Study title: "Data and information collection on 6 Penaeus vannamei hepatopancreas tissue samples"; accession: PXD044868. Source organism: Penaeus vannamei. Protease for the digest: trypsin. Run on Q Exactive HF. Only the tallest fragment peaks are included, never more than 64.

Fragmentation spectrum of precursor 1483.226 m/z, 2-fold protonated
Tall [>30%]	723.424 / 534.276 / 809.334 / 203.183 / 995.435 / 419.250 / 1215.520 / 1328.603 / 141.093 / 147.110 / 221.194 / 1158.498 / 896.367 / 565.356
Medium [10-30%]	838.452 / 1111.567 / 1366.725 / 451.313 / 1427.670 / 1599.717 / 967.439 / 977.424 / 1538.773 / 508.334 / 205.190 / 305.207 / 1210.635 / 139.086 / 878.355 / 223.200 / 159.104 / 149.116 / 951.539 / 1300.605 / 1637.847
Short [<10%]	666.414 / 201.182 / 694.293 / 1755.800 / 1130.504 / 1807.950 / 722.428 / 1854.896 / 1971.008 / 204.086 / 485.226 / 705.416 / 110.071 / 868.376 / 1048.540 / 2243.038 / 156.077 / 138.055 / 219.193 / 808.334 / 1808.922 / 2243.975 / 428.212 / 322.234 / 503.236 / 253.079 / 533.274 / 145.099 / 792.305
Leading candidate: [iTRAQ8plex]-NDC[Carbamidomethyl]DSVYGIVGDGVVC[Carbamidomethyl]IDGTGGK[iTRAQ8plex]
Certainty: 99%
Modified residues: an iTRAQ 8-plex tag on the N-terminus, carbamidomethylation on C3, carbamidomethylation on C16 and an iTRAQ 8-plex tag on K23
Formula: C110[13C]14H201N33[15N]2O44S2
Calculated mass: 2964.4418 Da
Bond coverage: 19 of 22
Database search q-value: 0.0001
Organism: Penaeus vannamei
Neutral mass: 2964.437 Da
Specificity: one end was not made by the enzyme
Peak annotations: 419.250 -> b1, 451.313 -> y1, 508.334 -> y2, 534.276 -> b2, 565.356 -> y3, 666.414 -> y4, 705.416 -> y5-H2O, 723.424 -> y5, 792.305 -> b4-NH3, 809.334 -> b4, 838.452 -> y6, 868.376 -> a5, 878.355 -> b5-H2O, 896.367 -> b5, 951.539 -> y7, 967.439 -> a6, 977.424 -> b6-H2O, 995.435 -> b6, 1111.567 -> y8, 1130.504 -> a7, 1158.498 -> b7, 1210.635 -> y9, 1215.520 -> b8, 1300.605 -> a9, 1328.603 -> b9, 1366.725 -> y11, 1427.670 -> b10, 1538.773 -> y13, 1599.717 -> b12, 1637.847 -> y14, 1755.800 -> b14, 1807.950 -> y16, 1854.896 -> b15, 1971.008 -> y17, 2243.038 -> b18